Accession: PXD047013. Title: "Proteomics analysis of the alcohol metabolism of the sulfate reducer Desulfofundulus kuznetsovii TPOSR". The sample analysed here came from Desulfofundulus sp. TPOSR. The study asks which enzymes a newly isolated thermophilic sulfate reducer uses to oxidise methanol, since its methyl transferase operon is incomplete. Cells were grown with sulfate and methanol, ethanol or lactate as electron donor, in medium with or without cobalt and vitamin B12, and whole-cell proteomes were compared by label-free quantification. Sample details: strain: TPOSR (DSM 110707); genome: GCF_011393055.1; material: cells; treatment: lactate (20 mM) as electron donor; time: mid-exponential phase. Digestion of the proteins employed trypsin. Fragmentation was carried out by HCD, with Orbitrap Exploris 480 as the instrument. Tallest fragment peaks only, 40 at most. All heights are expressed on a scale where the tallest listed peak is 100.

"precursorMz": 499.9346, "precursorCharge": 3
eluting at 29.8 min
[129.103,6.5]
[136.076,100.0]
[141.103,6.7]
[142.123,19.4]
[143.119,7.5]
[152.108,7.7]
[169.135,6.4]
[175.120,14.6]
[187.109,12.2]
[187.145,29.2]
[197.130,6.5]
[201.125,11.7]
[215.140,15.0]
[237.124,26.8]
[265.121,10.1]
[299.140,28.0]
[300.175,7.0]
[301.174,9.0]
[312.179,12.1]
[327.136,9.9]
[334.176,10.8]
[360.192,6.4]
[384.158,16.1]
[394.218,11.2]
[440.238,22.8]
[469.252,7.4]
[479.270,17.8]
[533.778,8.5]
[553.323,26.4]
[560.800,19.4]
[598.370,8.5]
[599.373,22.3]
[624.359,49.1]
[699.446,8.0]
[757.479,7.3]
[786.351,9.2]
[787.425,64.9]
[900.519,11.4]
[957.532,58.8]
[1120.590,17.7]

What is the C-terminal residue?
R (arginine).

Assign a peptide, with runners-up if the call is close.
LTYYGLYALQHR
Confidence: 99%

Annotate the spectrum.
- 136.076: imm Y
- 175.120: y1
- 187.145: a2
- 197.130: b2-H2O
- 215.140: b2
- 237.124: int. TY-CO
- 265.121: int. TY
- 299.140: int. YY-CO
- 312.179: y2
- 327.136: int. YY
- 334.176: int. YGL
- 360.192: b3-H2O
- 384.158: int. YYG
- 394.218: y6++
- 440.238: y3
- 479.270: y8++
- 553.323: y4
- 560.800: y9++
- 624.359: y5
- 787.425: y6
- 957.532: y8
- 1120.590: y9

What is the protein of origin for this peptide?
Amidophosphoribosyltransferase (purF, A0A6N7ITK5, Desulfofundulus thermobenzoicus), residues 29 to 40; the same sequence is also encoded elsewhere (other genes: 1).

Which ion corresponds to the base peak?
The peak at m/z 136.076 is imm Y: the immonium ion of tyrosine.

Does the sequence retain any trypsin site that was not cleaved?
Missed sites: 0.

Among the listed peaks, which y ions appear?
y1, y2, y3, y4, y5, y6, y8 and y9.